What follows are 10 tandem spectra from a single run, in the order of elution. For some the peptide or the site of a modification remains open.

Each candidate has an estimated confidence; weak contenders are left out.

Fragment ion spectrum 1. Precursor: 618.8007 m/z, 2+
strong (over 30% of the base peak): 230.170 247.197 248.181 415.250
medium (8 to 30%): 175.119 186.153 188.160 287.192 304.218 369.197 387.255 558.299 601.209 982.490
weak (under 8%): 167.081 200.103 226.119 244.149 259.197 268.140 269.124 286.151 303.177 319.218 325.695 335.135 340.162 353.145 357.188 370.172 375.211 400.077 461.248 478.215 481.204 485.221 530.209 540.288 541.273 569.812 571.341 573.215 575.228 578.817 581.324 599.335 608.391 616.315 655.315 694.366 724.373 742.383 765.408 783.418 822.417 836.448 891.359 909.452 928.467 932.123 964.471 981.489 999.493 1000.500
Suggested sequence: (tmt)-GQPS(ph)PSAQR (firm, 99%)
What each peak is: {"230.170": "whole tag", "415.250": "b2", "175.119": "y1", "287.192": "b1", "387.255": "a2", "558.299": "y5", "581.324": "b4-H3PO4", "724.373": "y7-H3PO4", "286.151": "y2-NH3", "259.197": "a1", "541.273": "y5-NH3", "765.408": "b6-H3PO4", "569.812": "p-H3PO4^2", "303.177": "y2", "540.288": "y5-H2O", "357.188": "y3-NH3", "461.248": "y4", "836.448": "b7-H3PO4"}

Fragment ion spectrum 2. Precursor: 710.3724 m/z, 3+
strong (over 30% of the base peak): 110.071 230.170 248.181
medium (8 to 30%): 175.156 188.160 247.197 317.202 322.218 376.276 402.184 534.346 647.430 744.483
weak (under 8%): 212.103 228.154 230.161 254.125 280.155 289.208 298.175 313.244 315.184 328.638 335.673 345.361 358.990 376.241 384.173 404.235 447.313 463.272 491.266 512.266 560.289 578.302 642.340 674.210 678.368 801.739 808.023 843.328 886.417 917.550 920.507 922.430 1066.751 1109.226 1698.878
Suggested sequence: (tmt)-SSSSQES(ph)LNRPLSAK(tmt) (good, 90%) / (tmt)-SSSS(ph)QESLNRPLSAK(tmt) (speculative, 10%)
What each peak is (top candidate): {"230.170": "whole tag", "744.483": "y5", "376.276": "y1", "534.346": "y3", "647.430": "y4", "317.202": "b1", "404.235": "b2", "447.313": "y2", "289.208": "a1", "491.266": "b3", "578.302": "b4", "560.289": "b4-H2O", "463.272": "a3", "298.175": "internal PLS", "376.241": "a2"}

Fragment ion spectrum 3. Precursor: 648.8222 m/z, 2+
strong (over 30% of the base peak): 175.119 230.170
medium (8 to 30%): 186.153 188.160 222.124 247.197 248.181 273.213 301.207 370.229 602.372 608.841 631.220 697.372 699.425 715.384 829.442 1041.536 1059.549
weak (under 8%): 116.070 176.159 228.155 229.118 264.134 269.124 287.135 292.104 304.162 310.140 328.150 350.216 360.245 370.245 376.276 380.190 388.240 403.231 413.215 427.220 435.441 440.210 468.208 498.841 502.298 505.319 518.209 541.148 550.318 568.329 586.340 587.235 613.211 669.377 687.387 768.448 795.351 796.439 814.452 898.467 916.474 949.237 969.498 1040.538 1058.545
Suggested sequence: (tmt)-AS(ph)PTEVVER (firm, 98%)
What each peak is: {"230.170": "whole tag", "175.119": "y1", "370.229": "b2-H3PO4", "301.207": "b1", "273.213": "a1", "829.442": "y7", "697.372": "b5-H3PO4", "328.150": "internal PTE", "502.298": "y4", "427.220": "internal PTEV", "310.140": "internal PTE-H2O", "304.162": "y2", "796.439": "b6-H3PO4", "287.135": "y2-NH3", "568.329": "b4-H3PO4", "468.208": "b2", "898.467": "y8-H3PO4", "795.351": "b5", "403.231": "y3", "440.210": "a2"}

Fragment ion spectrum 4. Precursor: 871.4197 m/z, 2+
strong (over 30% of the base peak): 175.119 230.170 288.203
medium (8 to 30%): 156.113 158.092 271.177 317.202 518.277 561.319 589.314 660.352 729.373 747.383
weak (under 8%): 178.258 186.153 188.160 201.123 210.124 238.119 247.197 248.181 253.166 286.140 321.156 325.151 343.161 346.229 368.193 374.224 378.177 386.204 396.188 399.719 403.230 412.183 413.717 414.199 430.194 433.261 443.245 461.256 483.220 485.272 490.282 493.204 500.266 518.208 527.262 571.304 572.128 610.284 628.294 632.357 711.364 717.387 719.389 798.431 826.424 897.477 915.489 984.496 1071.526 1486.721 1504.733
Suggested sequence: (tmt)-SGSGAAS(ph)PTGSAVDIR (firm, 98%)
What each peak is: {"288.203": "y2", "230.170": "whole tag", "175.119": "y1", "589.314": "b5", "561.319": "a5", "518.277": "b4", "729.373": "b7-H3PO4", "660.352": "b6", "271.177": "y2-NH3", "158.092": "y1-NH3", "317.202": "b1", "461.256": "b3", "433.261": "a3", "915.489": "y9", "374.224": "b2", "632.357": "a6", "386.204": "y3-NH3", "286.140": "internal AVD", "490.282": "a4", "717.387": "y7", "403.230": "y3", "571.304": "b5-H2O", "1071.526": "b11-H3PO4", "343.161": "internal PTGS", "485.272": "y4-NH3", "346.229": "a2", "826.424": "b8-H3PO4", "984.496": "b10-H3PO4", "414.199": "internal PTGSA", "500.266": "b4-H2O", "897.477": "y9-H2O", "443.245": "b3-H2O"}

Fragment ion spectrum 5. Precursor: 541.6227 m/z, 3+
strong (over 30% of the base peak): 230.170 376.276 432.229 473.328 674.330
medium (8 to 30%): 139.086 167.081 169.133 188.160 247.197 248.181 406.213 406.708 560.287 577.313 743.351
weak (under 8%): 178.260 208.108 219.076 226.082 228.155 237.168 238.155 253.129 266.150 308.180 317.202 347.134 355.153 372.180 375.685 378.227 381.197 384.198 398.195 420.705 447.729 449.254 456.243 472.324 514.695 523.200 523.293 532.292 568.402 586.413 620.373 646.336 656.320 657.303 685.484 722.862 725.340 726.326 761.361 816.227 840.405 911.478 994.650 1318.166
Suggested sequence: (tmt)-SDQNS(ph)PVLPK(tmt) (firm, 99%)
What each peak is: {"473.328": "y2", "230.170": "whole tag", "674.330": "b4", "376.276": "y1", "432.229": "b2", "743.351": "b5-H3PO4", "560.287": "b3", "586.413": "y3", "317.202": "b1", "532.292": "y7^2", "237.168": "y2^2", "657.303": "b4-NH3", "840.405": "b6-H3PO4", "646.336": "a4", "568.402": "y3-H2O", "685.484": "y4", "656.320": "b4-H2O"}

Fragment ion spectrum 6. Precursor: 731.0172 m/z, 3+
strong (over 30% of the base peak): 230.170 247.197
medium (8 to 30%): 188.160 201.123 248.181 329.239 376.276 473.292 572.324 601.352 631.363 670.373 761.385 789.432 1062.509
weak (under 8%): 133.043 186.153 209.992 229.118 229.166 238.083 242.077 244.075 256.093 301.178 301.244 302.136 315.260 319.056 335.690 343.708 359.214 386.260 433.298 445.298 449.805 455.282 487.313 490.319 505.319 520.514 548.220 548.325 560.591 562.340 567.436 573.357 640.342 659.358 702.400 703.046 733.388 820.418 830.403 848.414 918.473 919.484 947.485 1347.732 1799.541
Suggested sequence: (tmt)-VGSQC(cam)SVDLESAS(ph)GEK(tmt) (good, 90%) / (tmt)-VGSQC(cam)SVDLES(ph)ASGEK(tmt) (speculative, 5%)
What each peak is (top candidate): {"230.170": "whole tag", "376.276": "y1", "1062.509": "b8", "761.385": "b5", "601.352": "b4", "473.292": "b3", "329.239": "b1", "631.363": "y4-H3PO4", "789.432": "y6-H3PO4", "562.340": "y3", "573.357": "a4", "733.388": "a5", "830.403": "b6-H2O", "386.260": "b2", "848.414": "b6", "505.319": "y2", "455.282": "b3-H2O", "301.244": "a1", "919.484": "a7", "820.418": "a6", "133.043": "immonium C(cam)", "702.400": "y5-H3PO4", "445.298": "a3", "918.473": "y7-H3PO4", "947.485": "b7", "302.136": "internal SVD", "487.313": "y2-H2O"}

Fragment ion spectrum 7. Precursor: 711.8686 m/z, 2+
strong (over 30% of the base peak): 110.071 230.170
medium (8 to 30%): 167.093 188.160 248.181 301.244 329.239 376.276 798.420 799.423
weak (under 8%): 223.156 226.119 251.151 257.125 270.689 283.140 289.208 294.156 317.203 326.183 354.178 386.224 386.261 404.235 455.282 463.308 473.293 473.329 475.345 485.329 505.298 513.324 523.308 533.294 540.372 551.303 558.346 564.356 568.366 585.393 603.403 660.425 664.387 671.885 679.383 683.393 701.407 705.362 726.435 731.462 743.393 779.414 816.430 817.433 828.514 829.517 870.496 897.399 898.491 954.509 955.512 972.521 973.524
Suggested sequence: (tmt)-SSFLDT(ph)SK(tmt) (good, 85%) / something else (speculative, 15%)
What each peak is: {"230.170": "whole tag", "376.276": "y1", "317.203": "b1", "386.224": "b2-H2O", "289.208": "a1", "779.414": "b5", "404.235": "b2", "463.308": "y2", "551.303": "b3", "533.294": "b3-H2O", "523.308": "a3", "664.387": "b4"}

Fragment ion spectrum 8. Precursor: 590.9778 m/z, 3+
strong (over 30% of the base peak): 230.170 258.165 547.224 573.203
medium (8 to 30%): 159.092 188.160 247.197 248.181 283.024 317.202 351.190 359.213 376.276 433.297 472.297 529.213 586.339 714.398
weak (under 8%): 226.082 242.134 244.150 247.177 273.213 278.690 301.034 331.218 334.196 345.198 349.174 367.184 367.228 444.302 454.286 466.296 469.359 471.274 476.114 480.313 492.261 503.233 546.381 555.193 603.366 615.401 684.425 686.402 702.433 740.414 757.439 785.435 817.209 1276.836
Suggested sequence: (tmt)-ELNQAWSS(ph)LGK(tmt) (tentative, 60%) / (tmt)-ELNQAWS(ph)SLGK(tmt) (tentative, 40%)
What each peak is (top candidate): {"230.170": "whole tag", "159.092": "immonium W", "433.297": "y2", "359.213": "b1", "376.276": "y1", "586.339": "b3", "714.398": "b4", "472.297": "b2", "785.435": "b5", "686.402": "a4", "444.302": "a2", "331.218": "a1", "546.381": "y3", "702.433": "y5-H3PO4", "757.439": "a5", "454.286": "b2-H2O", "615.401": "y4-H3PO4"}

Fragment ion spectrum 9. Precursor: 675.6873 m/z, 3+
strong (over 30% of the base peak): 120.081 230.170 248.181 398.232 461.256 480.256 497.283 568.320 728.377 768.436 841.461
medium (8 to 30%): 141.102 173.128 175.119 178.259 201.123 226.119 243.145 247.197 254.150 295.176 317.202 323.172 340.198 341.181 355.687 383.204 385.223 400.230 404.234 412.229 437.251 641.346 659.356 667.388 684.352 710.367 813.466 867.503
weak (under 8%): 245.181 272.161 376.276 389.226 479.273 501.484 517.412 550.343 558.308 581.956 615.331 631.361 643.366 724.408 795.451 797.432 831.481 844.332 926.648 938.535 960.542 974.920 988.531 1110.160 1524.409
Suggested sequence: (tmt)-SSGPTS(ph)LFAVTVAPPGAR with an M+1 precursor (good, 95%)
What each peak is: {"120.081": "immonium F", "728.377": "b6-H3PO4", "230.170": "whole tag", "461.256": "b3", "497.283": "y5", "841.461": "b7-H3PO4", "568.320": "y6", "480.256": "y5-NH3", "768.436": "y8", "175.119": "y1", "383.204": "y4-NH3", "667.388": "y7", "173.128": "internal VT-CO", "323.172": "internal APPG", "201.123": "internal VT", "400.230": "y4", "317.202": "b1", "226.119": "internal PGA", "404.234": "b2", "254.150": "internal AVT-H2O", "641.346": "b5-H2O", "659.356": "b5", "867.503": "y9", "272.161": "internal AVT", "938.535": "y10", "988.531": "b8-H3PO4", "631.361": "a5", "558.308": "b4"}

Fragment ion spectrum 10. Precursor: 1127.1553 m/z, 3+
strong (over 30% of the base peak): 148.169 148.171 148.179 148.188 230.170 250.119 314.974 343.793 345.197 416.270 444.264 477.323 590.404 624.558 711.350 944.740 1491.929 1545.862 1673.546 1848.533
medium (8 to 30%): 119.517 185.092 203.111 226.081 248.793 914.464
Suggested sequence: (tmt)-DVM(ox)S(ph)DETNNEETES(ph)PSQEFVNITK(tmt) with an M+2 precursor (speculative, 15%) / (tmt)-DVM(ox)SDET(ph)NNEETES(ph)PSQEFVNITK(tmt) with an M+2 precursor (speculative, 10%) / (tmt)-DVM(ox)SDETNNEETES(ph)PS(ph)QEFVNITK(tmt) with an M+2 precursor (speculative, 5%) / (tmt)-DVM(ox)S(ph)DETNNEETESPS(ph)QEFVNITK(tmt) with an M+2 precursor (speculative, 5%) / something else (fair, 65%)
What each peak is (top candidate): {"477.323": "y2", "345.197": "b1", "230.170": "whole tag", "444.264": "b2", "416.270": "a2", "590.404": "y3"}

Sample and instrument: Sample source (organism): Homo sapiens. The study asks how the orphan receptor GPR146 shapes protein abundance and phosphorylation signalling in human SGBS preadipocytes. Control and GPR146 knockdown cells (three replicates each) were multiplexed with TMT6plex and analysed as total proteome input and as TiO2-enriched phosphopeptides, each fractionated by high-pH reversed phase. Urea lysis, TCEP/chloroacetamide, Lys-C/trypsin digestion, HLB desalting; TiO2 phosphopeptide enrichment; TMT6plex labelling, pooling, high-pH RP fractionation; nLC1000 with 50 cm EasySpray C18, 70 min gradient, Orbitrap Fusion Lumos DDA positive mode, HCD. Recorded for this sample: strain: SGBS; material: preadipocyte cells; extract: TiO2-enriched phosphopeptides; multiplexed conditions: control and GPR146 knockdown, 3 replicates each. Proteolytic enzyme: trypsin. The fragmentation method was HCD, and the measurements were made on Orbitrap Fusion Lumos.